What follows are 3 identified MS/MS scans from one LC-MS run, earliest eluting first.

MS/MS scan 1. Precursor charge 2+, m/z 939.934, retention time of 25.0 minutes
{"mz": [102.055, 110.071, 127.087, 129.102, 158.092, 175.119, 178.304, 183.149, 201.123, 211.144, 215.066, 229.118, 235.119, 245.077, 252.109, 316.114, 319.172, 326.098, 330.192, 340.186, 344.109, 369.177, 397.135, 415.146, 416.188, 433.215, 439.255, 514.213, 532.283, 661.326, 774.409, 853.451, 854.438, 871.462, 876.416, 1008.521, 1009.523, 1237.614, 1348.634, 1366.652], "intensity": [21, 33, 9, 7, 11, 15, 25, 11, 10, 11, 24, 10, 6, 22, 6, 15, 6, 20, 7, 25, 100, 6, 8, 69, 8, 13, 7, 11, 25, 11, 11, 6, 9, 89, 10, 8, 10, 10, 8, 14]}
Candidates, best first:
1. (+27.99)-ADEAVENNHPLEVNSGR 0.90
Order taken from the database: A1-D2, E6-N8, S15-G16
What each peak is:
y1+	175.119
y3+	319.172
y4+	433.215
y5+	532.283
y6+	661.326
y7+	774.409
y8+	871.462
y9+	1008.521
b2+	215.066
b3+	344.109
b4+	415.146
b5+	514.213
y1-NH3+	158.092
y4-NH3+	416.188
y8-H2O+	853.451
y8-NH3+	854.438
y12-NH3+	1348.634
b3-H2O+	326.098
b4-H2O+	397.135
a3+	316.114
int(PL-CO)	183.149
int(VE-CO)	201.123
int(PL)	211.144
int(VE)	229.118
int(HP)	235.119
int(DE)	245.077
int(NH)	252.109
int(PLE)	340.186
int(PLEV)	439.255
immonium E	102.055
immonium H	110.071
y9+ isotope	1009.523

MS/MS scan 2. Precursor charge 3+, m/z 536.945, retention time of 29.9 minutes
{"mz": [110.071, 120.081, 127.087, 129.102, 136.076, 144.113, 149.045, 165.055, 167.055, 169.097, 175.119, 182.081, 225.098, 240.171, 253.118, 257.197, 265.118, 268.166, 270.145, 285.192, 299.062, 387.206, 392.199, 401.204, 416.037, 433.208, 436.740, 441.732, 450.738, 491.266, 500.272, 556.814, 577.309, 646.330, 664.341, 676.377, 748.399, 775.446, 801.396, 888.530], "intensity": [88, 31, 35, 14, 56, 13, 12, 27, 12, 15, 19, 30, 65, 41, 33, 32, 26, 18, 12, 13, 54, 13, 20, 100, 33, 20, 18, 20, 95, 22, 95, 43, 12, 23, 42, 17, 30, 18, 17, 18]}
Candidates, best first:
1. HSPLTQHVVLPAM(+15.99)Y 0.99
Order taken from the database: H1-S2, P3-Q6, P11-M13
What each peak is:
y1+	182.081
b2+	225.098
b6+	664.341
b7+	801.396
b7++	401.204
b8++	450.738
b9++	500.272
b10++	556.814
y2-CH4SO+	265.118
y4-CH4SO+	433.208
b6-H2O+	646.330
b7-H2O++	392.199
b8-H2O++	441.732
b9-H2O++	491.266
int(PA)	169.097
int(PLTQH)	577.309
int(PLTQHV)	676.377
immonium H	110.071
immonium Y	136.076

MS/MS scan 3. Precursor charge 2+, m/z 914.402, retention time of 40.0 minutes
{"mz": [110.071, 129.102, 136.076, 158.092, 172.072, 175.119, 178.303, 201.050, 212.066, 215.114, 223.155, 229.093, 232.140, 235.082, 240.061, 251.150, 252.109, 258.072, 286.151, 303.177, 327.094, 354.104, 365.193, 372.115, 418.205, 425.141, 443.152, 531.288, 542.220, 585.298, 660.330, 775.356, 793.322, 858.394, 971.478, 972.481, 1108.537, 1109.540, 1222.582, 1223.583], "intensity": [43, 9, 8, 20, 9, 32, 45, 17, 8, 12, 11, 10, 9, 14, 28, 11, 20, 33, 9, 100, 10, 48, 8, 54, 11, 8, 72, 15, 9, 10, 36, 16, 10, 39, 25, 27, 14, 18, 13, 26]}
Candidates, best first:
1. (+27.99)-DGGNAVNHLM(+15.99)DELDAGR 0.90
Order taken from the database: D1-G2, N7-H8, L9-M10
What each peak is:
y1+	175.119
y2+	232.140
y3+	303.177
y4+	418.205
y5+	531.288
y6+	660.330
y7+	775.356
b2+	201.050
b3+	258.072
b4+	372.115
b5+	443.152
b6+	542.220
b8+	793.322
y1-NH3+	158.092
y2-NH3+	215.114
y3-NH3+	286.151
y8-CH4SO+	858.394
y9-CH4SO+	971.478
y10-CH4SO+	1108.537
y11-CH4SO+	1222.582
b3-H2O+	240.061
b4-H2O+	354.104
b5-H2O+	425.141
int(GN)	172.072
int(HL-CO)	223.155
int(GGN)	229.093
int(HL)	251.150
int(NH)	252.109
int(NHL)	365.193
immonium H	110.071
y9-CH4SO+ isotope	972.481
y10-CH4SO+ isotope	1109.540

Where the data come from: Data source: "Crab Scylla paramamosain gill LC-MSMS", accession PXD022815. Material from Scylla paramamosain was analysed. Proteolysis was carried out with trypsin. Instrument: Orbitrap Fusion Lumos, HCD.